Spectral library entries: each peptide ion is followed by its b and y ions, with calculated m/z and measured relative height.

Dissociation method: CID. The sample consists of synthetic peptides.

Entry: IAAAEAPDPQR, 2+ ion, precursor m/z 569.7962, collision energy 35
175.119 20 y1
185.128 50 b2
256.166 60 b3
327.203 60 b4
400.230 220 y3
456.245 140 b5
477.736 100 y9^2
513.254 20 y10^2
515.257 30 y4
527.282 450 b6
612.310 999 y5
624.335 20 b7
683.347 450 y6
739.362 90 b8
812.390 260 y7
883.427 100 y8
954.464 150 y9
964.473 30 b10
1025.501 20 y10

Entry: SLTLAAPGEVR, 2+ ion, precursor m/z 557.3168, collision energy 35
175.119 40 y1
201.123 30 b2
274.187 300 y2
302.171 110 b3
403.230 20 y3
415.255 120 b4
457.259 240 y9^2
460.251 30 y4
486.292 529 b5
513.801 20 y10^2
628.341 999 y6
654.382 20 b7
699.378 819 y7
711.404 10 b8
812.462 160 y8
840.446 50 b9
913.510 110 y9
939.515 30 b10

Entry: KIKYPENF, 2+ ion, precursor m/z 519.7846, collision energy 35
166.086 130 y1
242.186 200 b2
280.129 340 y2
315.702 10 b5^2
370.281 300 b3
380.224 110 b6^2
409.172 40 y3
437.245 889 b7^2
455.737 40 y7^2
506.225 899 y4
533.345 320 b4
630.397 50 b5
669.288 599 y5
759.440 519 b6
797.383 799 y6
873.483 140 b7
910.467 999 y7

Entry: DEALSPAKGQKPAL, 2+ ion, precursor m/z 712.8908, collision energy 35
245.077 80 b2
300.192 130 y3
316.114 140 b3
428.287 40 y4
429.198 50 b4
455.279 40 y9^2
498.795 100 y10^2
499.251 30 b10^2
516.230 50 b5
555.338 60 y11^2
556.345 999 y5
563.299 10 b11^2
590.856 110 y12^2
611.825 60 b12^2
613.367 80 y6
647.344 60 b13^2
655.377 150 y13^2
684.320 40 b7
741.462 40 y7
812.415 40 b8
909.552 380 y9
996.584 210 y10
997.495 180 b10
1109.668 30 y11
1125.590 360 b11

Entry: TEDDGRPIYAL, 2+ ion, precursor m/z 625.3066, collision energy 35
203.139 80 y2
231.098 80 b2
346.124 20 b3
366.202 80 y3
366.724 10 y6^2
442.709 10 b8^2
461.151 40 b4
510.261 60 y9^2
524.241 140 b9^2
559.759 999 b10^2
576.339 140 y5
674.274 170 b6
732.440 10 y6
789.462 60 y7
884.411 260 b8
904.489 40 y8
1019.516 250 y9
1047.474 230 b9
1118.511 50 b10

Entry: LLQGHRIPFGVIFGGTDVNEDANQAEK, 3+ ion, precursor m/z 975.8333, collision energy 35
347.193 40 y3
353.211 20 b6^2
355.234 30 b3
388.183 20 y7^2
409.753 20 b7^2
412.255 40 b4
452.704 20 y8^2
458.280 60 b8^2
475.251 50 y4
531.814 70 b9^2
549.314 80 b5
559.260 50 y10^2
560.325 200 b10^2
589.294 70 y5
609.859 949 b11^2
660.331 240 y6
666.401 739 b12^2
667.297 370 y12^2
695.808 70 y13^2
705.415 140 b6
724.318 70 y14^2
739.935 709 b13^2
768.446 450 b14^2
775.358 240 y7
796.957 270 b15^2
797.853 120 y15^2
818.500 500 b7
847.480 370 b16^2
854.395 130 y16^2
903.929 110 y17^2
904.401 789 y8
915.552 80 b8
932.440 160 y18^2
954.528 999 b18^2
1005.974 40 y19^2
1011.550 250 b19^2
1018.444 519 y9
1054.500 410 y20^2
1062.621 100 b9
1076.071 260 b20^2
1111.042 200 y21^2
1117.512 330 y10
1119.642 200 b10
1133.584 190 b21^2
1169.103 140 b22^2
1189.093 140 y22^2
1218.711 280 b11
1226.124 220 b23^2
1232.539 370 y11
1257.622 130 y23^2
1286.133 60 y24^2
1290.154 350 b24^2
1325.672 280 b25^2
1331.795 260 b12
1333.587 310 y12
1350.162 80 y25^2
1390.608 509 y13
1406.704 40 y26^2
1447.630 500 y14
1478.863 120 b13
1535.885 50 b14
1592.906 20 b15
1594.698 340 y15
1707.782 90 y16

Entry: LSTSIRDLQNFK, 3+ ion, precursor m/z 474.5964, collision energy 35
201.123 100 b2
517.293 60 y8^2
560.809 140 y9^2
611.333 999 y10^2
654.849 440 y11^2

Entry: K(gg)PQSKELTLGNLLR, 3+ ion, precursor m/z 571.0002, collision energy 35
175.119 80 y1
201.147 10 y3^2
288.203 110 y2
340.198 320 b2
342.195 80 b5^2
343.221 40 y6^2
393.745 50 y7^2
401.287 100 y3
406.717 190 b6^2
450.287 150 y8^2
463.259 490 b7^2
468.257 200 b3
513.783 999 b8^2
515.330 440 y4
555.289 400 b4
572.352 20 y5
578.856 30 y10^2
598.835 160 b10^2
622.372 80 y11^2
655.857 70 b11^2
683.383 180 b5
685.436 929 y6
686.401 320 y12^2
712.399 120 b12^2
734.928 350 y13^2
768.941 160 b13^2
786.483 649 y7
812.426 70 b6
899.567 100 y8
925.510 150 b7
1026.558 30 b8
1028.610 60 y9

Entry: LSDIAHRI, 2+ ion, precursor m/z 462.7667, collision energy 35
201.123 120 b2
248.653 30 y4^2
288.203 140 y2
305.195 100 y5^2
316.150 280 b3
362.709 400 y6^2
397.219 380 b7^2
406.225 999 y7^2
425.262 400 y3
429.234 60 b4
496.299 819 y4
500.271 50 b5
609.383 250 y5
637.330 80 b6
724.410 250 y6
793.432 10 b7
811.442 110 y7

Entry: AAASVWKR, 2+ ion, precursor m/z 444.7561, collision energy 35
143.081 80 b2
175.119 120 y1
214.119 80 b3
294.684 40 y4^2
301.151 60 b4
303.214 80 y2
338.200 290 y5^2
373.719 999 y6^2
400.219 80 b5
409.238 400 y7^2
489.293 480 y3
586.298 30 b6
588.362 220 y4
675.394 370 y5
714.393 20 b7
746.431 280 y6

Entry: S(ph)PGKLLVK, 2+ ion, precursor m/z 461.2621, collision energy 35
147.113 70 y1
225.591 10 b4^2
246.181 40 y2
265.058 130 b2
300.726 40 y5^2
322.080 20 b3
329.237 150 y6^2
338.675 10 b6^2
359.265 60 y3
377.763 999 y7^2
388.209 20 b7^2
450.175 70 b4
472.349 90 y4
563.259 20 b5
600.444 100 y5
657.466 190 y6
676.343 40 b6
775.411 80 b7